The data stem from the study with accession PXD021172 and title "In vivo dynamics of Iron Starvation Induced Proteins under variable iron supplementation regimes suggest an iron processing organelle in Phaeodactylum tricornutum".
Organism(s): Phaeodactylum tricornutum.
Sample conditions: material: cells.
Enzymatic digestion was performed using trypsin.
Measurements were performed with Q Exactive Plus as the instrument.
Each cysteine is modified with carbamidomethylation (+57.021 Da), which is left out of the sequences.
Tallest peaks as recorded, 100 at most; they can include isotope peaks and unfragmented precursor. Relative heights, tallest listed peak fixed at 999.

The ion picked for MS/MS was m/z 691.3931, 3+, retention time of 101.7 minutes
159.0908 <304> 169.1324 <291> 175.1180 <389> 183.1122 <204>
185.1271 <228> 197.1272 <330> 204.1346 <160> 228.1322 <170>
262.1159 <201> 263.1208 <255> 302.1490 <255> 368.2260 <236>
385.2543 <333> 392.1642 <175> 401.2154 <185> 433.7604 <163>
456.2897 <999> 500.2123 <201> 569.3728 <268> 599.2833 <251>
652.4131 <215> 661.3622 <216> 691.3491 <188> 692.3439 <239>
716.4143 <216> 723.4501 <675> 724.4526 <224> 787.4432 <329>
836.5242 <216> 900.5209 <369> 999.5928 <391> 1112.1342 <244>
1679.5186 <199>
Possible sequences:
1. ESPFGVLFPVVIAM[+15.9949]LAPLR (prob. 90%)
PTMs: oxidation on M14; Molecular formula: C99H158N22O24S; Theoretical neutral mass: 2071.1540 Da; Precursor mass error: +1.7 ppm; Explained intensity: 73%; Backbone bonds with an ion: 8 of 18; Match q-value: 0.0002; Residues the ladder does not order: E1-V10, P17-L18
Ions assigned: 169.1324 int. PV-CO, 175.1180 y1, 185.1271 int. IA, 197.1272 int. PV, 302.1490 int. PFG, 368.2260 y3-NH3, 385.2543 y3, 401.2154 int. PFGV, 456.2897 y4, 500.2123 b5-H2O, 569.3728 y5, 599.2833 b6-H2O, 652.4131 y6-CH4SO, 661.3622 int. PFGVLF, 716.4143 y6, 723.4501 y7-CH4SO, 724.4526 y7-CH4SO M+1, 787.4432 y7, 836.5242 y8-CH4SO, 900.5209 y8, 999.5928 y9